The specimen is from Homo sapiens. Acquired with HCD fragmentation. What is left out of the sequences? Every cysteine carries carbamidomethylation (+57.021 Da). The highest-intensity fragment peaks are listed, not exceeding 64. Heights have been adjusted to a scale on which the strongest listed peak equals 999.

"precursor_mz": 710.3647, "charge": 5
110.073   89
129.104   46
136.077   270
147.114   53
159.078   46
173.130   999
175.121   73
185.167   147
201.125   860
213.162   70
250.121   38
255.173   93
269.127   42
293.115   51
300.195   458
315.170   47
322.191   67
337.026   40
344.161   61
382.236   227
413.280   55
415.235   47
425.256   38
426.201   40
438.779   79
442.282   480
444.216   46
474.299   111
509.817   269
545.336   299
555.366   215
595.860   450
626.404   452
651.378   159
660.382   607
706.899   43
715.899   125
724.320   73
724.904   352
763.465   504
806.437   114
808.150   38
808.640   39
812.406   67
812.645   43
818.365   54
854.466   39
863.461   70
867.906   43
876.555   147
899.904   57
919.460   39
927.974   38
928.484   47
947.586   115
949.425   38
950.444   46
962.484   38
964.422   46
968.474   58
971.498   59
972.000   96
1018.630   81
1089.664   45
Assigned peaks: 173.130 = SL-CO internal, 201.125 = SL internal, 660.382 = y13^2, 763.465 = y7, 442.282 = y4, 300.195 = SLV internal, 626.404 = y6, 595.860 = y12^2, 724.904 = y14^2, 545.336 = y11^2, 136.077 = imm. Y, 509.817 = y10^2, 382.236 = y7^2, 555.366 = y5, 651.378 = y13-H2O^2, 185.167 = LV-CO internal, 876.555 = y8, 715.899 = y14-H2O^2, 947.586 = y9, 806.437 = y15^2, 474.299 = y9^2, 972.000 = y18^2 isotope, 110.073 = imm. H, 1018.630 = y10, 438.779 = y8^2, 175.121 = y1, 213.162 = LV internal, 863.461 = y16^2, 322.191 = ALH internal, 971.498 = y18^2, 413.280 = SLVL internal, 293.115 = YE internal, 928.484 = y17^2 isotope, 315.170 = TAAA internal, 444.216 = LSEN internal, 1089.664 = y11, 919.460 = y17-NH3^2, 425.256 = y4-NH3, 927.974 = y17^2, 962.484 = y18-H2O^2
Likeliest peptide: (carb)-QGHLRSLVLGDNCLSENYEETAAALHALPGLR (0.99)
Modifications: carbamylation on the N-terminus
Elemental formula: C151H243N47O50S
Share of listed intensity explained: 88%
Organism: Homo sapiens
Precursor neutral mass: 3546.787 Da
Order not fixed by the main ion series: Q1-L14, P29-L31